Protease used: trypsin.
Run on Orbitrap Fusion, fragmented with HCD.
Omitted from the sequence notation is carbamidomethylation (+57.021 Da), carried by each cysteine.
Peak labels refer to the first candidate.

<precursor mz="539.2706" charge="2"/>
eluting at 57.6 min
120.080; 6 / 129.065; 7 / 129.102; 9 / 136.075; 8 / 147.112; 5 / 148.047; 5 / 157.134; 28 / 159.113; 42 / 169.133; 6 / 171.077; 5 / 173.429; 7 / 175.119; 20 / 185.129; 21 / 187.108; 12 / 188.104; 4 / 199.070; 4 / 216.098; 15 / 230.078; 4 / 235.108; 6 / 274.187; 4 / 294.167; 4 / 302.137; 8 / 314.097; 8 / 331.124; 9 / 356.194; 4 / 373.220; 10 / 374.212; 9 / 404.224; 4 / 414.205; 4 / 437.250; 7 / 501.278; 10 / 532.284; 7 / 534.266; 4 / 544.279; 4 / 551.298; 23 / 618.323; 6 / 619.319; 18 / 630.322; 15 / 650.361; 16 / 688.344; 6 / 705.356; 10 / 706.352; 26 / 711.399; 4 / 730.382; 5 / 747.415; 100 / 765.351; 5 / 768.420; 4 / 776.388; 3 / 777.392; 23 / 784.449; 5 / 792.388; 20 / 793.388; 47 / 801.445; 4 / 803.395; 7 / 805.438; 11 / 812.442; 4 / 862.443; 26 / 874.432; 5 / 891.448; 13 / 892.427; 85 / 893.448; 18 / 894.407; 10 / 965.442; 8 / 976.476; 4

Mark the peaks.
{"y1": 175.119, "y2": 274.187, "y3": 437.250, "y4": 551.298, "y5": 650.361, "y6": 747.415, "y6++": 374.212, "y7": 862.443, "y8": 976.476, "b2": 216.098, "b3": 331.124, "y4-NH3": 534.266, "y6-NH3": 730.382, "b2-NH3": 199.070, "b3-NH3": 314.097, "a2": 188.104, "Y immonium": 136.075}

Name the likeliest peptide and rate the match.
TNDPVNYVR, probability 0.99